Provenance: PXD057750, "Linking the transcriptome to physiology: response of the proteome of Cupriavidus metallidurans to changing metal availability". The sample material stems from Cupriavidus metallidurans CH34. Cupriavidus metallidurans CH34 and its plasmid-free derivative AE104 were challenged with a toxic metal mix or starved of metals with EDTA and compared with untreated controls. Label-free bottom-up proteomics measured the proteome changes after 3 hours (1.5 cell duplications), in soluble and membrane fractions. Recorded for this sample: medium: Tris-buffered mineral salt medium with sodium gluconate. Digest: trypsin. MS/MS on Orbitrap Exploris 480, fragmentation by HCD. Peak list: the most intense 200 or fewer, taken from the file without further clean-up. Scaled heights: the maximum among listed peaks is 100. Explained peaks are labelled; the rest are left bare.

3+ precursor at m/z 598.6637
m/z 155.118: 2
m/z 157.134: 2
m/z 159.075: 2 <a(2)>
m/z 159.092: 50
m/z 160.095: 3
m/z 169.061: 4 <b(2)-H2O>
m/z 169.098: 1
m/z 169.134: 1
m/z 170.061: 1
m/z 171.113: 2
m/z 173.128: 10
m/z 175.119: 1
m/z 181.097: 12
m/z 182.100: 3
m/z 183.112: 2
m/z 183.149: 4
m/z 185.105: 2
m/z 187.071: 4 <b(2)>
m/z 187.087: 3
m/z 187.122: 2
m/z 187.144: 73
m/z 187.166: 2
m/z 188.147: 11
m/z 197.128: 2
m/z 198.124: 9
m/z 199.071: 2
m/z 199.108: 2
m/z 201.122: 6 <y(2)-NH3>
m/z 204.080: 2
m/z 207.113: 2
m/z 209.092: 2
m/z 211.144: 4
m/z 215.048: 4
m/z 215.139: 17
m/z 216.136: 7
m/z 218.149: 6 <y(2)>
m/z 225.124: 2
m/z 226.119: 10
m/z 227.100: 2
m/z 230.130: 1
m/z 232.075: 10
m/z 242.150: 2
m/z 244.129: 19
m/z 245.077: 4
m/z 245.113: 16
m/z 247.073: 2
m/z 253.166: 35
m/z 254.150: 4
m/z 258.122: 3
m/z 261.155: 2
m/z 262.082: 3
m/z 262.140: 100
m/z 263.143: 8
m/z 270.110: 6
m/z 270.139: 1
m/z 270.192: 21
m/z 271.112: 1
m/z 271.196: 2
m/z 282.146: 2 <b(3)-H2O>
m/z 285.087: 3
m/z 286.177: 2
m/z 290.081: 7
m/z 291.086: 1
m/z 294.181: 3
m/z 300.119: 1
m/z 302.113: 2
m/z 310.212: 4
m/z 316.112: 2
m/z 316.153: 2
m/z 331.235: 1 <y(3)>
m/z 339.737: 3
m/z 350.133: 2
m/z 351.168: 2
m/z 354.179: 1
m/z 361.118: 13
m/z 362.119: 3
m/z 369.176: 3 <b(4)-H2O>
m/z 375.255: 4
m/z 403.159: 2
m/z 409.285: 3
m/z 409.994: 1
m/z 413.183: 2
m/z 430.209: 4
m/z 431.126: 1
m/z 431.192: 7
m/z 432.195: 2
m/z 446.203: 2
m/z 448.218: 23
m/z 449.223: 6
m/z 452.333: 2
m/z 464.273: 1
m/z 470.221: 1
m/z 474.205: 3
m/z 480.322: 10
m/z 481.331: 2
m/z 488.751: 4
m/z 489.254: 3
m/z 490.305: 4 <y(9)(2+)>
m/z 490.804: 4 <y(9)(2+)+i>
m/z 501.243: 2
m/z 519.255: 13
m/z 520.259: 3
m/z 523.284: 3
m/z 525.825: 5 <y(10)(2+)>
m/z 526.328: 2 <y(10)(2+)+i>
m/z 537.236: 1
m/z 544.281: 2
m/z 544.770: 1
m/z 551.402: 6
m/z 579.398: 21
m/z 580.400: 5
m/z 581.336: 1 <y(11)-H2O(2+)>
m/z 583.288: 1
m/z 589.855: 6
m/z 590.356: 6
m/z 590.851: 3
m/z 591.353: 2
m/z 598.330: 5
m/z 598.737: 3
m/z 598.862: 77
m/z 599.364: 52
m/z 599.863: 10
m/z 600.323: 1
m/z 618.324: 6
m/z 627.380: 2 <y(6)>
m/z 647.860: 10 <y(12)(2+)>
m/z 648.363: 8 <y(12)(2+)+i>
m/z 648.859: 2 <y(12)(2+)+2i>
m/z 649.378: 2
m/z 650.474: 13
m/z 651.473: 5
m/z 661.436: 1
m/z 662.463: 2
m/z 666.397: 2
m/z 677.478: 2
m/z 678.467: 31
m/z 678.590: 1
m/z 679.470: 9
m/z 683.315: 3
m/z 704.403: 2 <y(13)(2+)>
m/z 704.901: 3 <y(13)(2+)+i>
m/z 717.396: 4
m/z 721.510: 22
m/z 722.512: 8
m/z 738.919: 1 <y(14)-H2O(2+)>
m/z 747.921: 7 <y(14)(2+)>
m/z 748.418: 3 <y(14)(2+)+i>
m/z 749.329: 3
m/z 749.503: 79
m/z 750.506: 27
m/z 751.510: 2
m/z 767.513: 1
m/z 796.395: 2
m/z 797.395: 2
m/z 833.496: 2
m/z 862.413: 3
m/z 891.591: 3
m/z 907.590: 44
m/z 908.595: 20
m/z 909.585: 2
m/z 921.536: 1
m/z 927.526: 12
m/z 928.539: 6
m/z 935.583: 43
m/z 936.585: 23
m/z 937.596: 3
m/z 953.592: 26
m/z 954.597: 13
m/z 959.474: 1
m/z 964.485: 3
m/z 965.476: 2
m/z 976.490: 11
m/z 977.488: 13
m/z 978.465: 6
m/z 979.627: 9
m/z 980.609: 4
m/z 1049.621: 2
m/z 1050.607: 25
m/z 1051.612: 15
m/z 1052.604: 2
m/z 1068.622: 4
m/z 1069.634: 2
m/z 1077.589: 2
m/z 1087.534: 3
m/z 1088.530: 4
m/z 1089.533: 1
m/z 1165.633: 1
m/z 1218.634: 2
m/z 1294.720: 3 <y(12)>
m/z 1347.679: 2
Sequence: EGISIDEAPVRPAQLAK, probability 0.90
Mods: none | Molecular formula: C78H132N22O26 | Calculated mass: 1792.9683 Da | Precursor mass error: +0.5 ppm | Observed mass: 1792.969 Da | Order not fixed by the main ion series: E1-G2, D6-E7, P9-R11, P12-Q14, A16-K17